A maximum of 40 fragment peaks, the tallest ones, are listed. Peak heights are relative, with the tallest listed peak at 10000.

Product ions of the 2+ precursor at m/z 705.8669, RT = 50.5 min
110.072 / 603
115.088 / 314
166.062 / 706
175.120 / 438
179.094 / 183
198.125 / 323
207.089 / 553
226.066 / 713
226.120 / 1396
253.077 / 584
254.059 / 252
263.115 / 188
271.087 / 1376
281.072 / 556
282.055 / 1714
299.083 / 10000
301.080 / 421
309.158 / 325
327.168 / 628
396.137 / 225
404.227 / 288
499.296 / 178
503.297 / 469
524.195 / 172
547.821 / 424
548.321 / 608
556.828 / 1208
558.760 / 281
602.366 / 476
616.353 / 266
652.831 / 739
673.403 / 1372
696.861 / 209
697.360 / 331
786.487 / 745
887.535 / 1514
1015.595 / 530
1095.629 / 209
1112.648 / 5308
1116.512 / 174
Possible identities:
- C[+57.0215]HPQTIAVVQTR at M+1 (good)
Modifications: carbamidomethylation on C1 | Formula: C59H100N20O18S | Calculated mass: 1408.7245 Da | Intensity explained: 48% | Bond coverage: 9 of 11 | Observed mass: 1409.719 Da (M+1 peak)
Peaks accounted for:
110.072  H immonium
175.120  y1
198.125  int. PQ-CO
226.120  int. PQ
309.158  int. PQT-H2O
327.168  int. PQT
404.227  y3
499.296  y9-H2O(2+)
503.297  y4
547.821  y10-H2O(2+)
548.321  y10-H2O(2+) iso1
556.828  y10(2+)
602.366  y5
616.353  y11-H2O(2+)
673.403  y6
696.861  precursor-NH3(2+)
697.360  precursor-NH3(2+) iso1
786.487  y7
887.535  y8
1015.595  y9
1095.629  y10-NH3
1112.648  y10

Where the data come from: Source species: Homo sapiens. The sample: method: Q Exactive, LC-MS/MS. The enzyme used for digestion was trypsin. Precursors were fragmented using HCD.